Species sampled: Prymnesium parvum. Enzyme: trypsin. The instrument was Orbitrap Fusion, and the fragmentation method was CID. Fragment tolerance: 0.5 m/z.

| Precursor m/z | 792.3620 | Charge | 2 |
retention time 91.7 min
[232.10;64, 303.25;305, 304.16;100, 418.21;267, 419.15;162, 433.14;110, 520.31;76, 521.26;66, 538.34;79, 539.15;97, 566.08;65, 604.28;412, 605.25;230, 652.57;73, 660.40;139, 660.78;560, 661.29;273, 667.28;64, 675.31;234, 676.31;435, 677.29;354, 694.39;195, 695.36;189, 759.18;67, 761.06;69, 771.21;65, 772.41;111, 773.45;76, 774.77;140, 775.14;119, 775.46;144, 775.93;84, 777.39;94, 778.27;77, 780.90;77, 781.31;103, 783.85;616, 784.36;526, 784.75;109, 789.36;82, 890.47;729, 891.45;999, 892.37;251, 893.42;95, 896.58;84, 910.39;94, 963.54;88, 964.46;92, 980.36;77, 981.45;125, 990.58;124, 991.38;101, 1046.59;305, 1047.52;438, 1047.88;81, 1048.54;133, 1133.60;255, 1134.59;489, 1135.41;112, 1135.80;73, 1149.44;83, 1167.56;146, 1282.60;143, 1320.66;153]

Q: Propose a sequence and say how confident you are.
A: YTWSGVTNAWDAGR [high]

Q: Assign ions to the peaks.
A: 232.10 [y2 +GR], 303.25 [y3 +A], 418.21 [y4 +D], 604.28 [y5 +W], 675.31 [y6 +A], 789.36 [y7 +N], 890.47 [y8 +T], 1046.59 [y10 +GV], 1133.60 [y11 +S], 660.78 [y12^2+ +W], 538.34 [b4], 694.39 [b6 +GV], 980.36 [b9 +TNA], 772.41 [y7-17], 433.14 [b3-18], 520.31 [b4-18], 676.31 [b6-18], 777.39 [b7-18], 891.45 [b8-18], 963.54 [b9-17], 783.85 [prec-18^2+], 892.37 [b8-18 13C]